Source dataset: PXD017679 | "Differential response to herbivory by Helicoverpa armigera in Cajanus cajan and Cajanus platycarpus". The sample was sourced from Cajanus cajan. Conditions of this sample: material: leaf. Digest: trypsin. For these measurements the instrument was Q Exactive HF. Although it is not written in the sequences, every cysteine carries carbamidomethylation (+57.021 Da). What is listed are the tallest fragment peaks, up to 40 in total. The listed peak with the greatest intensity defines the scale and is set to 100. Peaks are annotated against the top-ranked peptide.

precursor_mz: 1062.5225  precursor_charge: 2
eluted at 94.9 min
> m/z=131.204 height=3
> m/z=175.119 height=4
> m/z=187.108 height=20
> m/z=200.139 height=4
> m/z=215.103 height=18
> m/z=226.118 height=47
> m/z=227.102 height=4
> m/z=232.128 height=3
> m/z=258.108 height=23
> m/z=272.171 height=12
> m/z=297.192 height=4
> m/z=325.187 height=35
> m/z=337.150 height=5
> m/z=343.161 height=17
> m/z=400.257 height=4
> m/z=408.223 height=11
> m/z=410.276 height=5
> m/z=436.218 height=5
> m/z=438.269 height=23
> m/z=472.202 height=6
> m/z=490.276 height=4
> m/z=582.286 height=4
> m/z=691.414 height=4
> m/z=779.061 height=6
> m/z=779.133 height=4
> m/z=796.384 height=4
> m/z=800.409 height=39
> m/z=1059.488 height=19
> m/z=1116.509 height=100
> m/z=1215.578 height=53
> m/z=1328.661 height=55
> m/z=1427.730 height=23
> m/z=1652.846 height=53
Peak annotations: 175.119 is y1, 272.171 is y2, 490.276 is y4, 800.409 is y6, 1059.488 is y9, 1116.509 is y10, 1215.578 is y11, 1328.661 is y12, 1427.730 is y13, 1652.846 is y15, 215.103 is b2, 343.161 is b3, 472.202 is b4, 796.384 is b7, 187.108 is a2, 226.118 is int. PQ, 227.102 is int. EP, 258.108 is int. QE, 325.187 is int. PQV, 438.269 is int. PQVL
What it could be:
#1 DVQEPQVLVGGSDFYAFPR	secure, 99%
Precursor mass error: -0.9 ppm | Explained intensity: 90% | Bonds covered: 12 of 18 | Precursor neutral mass: 2123.030 Da | Stretches of unproven order: D1-V2, P5-Q6, G11-D13, F14-Y15, A16-F17